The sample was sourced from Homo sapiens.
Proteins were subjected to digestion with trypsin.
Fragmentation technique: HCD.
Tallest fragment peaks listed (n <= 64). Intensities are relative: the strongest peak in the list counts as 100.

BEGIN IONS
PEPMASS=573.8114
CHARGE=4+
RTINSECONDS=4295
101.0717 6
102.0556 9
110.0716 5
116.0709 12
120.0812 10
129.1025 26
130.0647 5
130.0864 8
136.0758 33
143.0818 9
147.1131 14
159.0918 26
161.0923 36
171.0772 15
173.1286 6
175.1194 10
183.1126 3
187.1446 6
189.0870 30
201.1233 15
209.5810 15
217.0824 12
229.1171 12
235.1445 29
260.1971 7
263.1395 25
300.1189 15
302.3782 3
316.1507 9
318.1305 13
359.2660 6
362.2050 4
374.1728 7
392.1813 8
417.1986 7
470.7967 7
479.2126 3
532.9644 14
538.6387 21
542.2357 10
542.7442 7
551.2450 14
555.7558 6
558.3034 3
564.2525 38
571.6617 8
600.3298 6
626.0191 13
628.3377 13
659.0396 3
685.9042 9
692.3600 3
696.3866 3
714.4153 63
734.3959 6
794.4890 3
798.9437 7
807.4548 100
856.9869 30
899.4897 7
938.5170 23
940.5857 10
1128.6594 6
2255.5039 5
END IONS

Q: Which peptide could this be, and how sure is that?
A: TSEVYVWGGGKSTPQKLDVIK (99%)

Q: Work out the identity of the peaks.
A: y1 at 147.1131, y2 at 260.1971, y3 at 359.2660, y8 at 940.5857, y8++ at 470.7967, y10 at 1128.6594, y13++ at 685.9042, y14++ at 714.4153, y15++ at 807.4548, y15+++ at 538.6387, y16++ at 856.9869, y16+++ at 571.6617, y17++ at 938.5170, y17+++ at 626.0191, y18+++ at 659.0396, b2 at 189.0870, b3 at 318.1305, b4 at 417.1986, y1-H2O at 129.1025, y1-NH3 at 130.0864, y15-NH3++ at 798.9437, b2-H2O at 171.0772, b3-H2O at 300.1189, a2 at 161.0923, int(EV-CO) at 201.1233, int(SE) at 217.0824, int(EV) at 229.1171, int(VY-CO) at 235.1445, int(VY) at 263.1395, int(SEV) at 316.1507, int(VYV) at 362.2050, int(EVY-H2O) at 374.1728, int(EVY) at 392.1813, int(SEVY) at 479.2126, imm Q at 101.0717, imm E at 102.0556, imm Y at 136.0758, imm W at 159.0918

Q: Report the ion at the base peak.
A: You are looking at y15++ at m/z 807.4548, which corresponds to the last 15 residues (WGGGKSTPQKLDVIK), charge 2+.

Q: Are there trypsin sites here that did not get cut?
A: 2, C-terminal to K11 and K16.

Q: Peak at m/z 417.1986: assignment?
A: m/z 417.1986 corresponds to b4, i.e. the first 4 residues (TSEV), charge 1+.